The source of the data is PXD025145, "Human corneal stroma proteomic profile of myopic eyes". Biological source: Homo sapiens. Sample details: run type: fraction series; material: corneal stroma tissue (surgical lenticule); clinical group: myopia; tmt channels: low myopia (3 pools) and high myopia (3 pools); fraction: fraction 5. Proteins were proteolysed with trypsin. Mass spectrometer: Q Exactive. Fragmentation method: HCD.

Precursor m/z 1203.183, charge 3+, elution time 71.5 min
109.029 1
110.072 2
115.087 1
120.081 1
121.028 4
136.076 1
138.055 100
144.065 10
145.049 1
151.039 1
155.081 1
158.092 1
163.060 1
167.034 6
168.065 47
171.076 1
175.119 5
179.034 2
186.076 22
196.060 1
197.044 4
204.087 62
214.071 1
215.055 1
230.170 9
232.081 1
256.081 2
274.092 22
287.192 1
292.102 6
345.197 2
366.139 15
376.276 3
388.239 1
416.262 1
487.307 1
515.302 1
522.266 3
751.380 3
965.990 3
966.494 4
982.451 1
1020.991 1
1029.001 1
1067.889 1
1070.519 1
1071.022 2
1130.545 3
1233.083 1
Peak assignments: 175.119: y1; 416.262: y3; 287.192: b1; 388.239: b2; 751.380: b5; 982.451: b7; 158.092: y1-17; 138.055: HexNAc fragment oxonium; 144.065: HexNAc fragment oxonium; 168.065: HexNAc-2H2O oxonium; 186.076: HexNAc-H2O oxonium; 204.087: HexNAc oxonium; 274.092: NeuAc-H2O oxonium; 292.102: NeuAc oxonium; 366.139: HexHexNAc oxonium; 1029.001: Y0^2; 1130.545: Y1^2; 120.081: imm. F; 230.170: cleaved tag
Likeliest peptide: (tmt)-GTFTDC(cam)ALAN(HexNAc3Hex4NeuAc1)MTEQIR picked at isotope +2 (90%)
Formula: C142[13C]4H238N27[15N]O72S2
Theoretical neutral mass: 3604.5369 Da
Share of listed intensity explained: 84%
Bond coverage: 6 of 15
Protein match: Collagen alpha-2(VI) chain (COL6A2, P12110)
Position in protein: 131-146
Organism: Homo sapiens